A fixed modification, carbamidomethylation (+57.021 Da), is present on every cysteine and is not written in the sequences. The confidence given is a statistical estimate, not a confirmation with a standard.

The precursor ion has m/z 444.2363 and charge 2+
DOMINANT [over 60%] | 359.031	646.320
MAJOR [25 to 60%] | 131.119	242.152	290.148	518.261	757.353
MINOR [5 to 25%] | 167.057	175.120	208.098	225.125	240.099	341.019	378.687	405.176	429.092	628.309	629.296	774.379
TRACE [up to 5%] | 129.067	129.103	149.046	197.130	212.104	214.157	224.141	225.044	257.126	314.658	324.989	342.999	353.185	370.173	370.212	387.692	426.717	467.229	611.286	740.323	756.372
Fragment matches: 175.120 [y1], 290.148 [y2], 405.176 [y3], 518.261 [y4], 646.320 [y5], 774.379 [y6], 387.692 [y6²⁺], 242.152 [b2], 370.212 [b3], 628.309 [y5-H2O], 629.296 [y5-NH3], 314.658 [y5-H2O²⁺], 756.372 [y6-H2O], 757.353 [y6-NH3], 378.687 [y6-H2O²⁺], 224.141 [b2-H2O], 225.125 [b2-NH3], 353.185 [b3-NH3], 214.157 [a2], 257.126 [internal QQ]
Call: LQQLDDR (confidence 99%)
Modifications: none | Calculated monoisotopic mass: 886.4508 Da | Error: +8.1 ppm | Share of listed intensity explained: 68% | Bond coverage: 6 of 6 | Precursor neutral mass: 886.458 Da | Residues whose order the peaks leave open: none

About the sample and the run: Sample origin: Homo sapiens. The digest was prepared with trypsin. MS/MS fragmentation: HCD.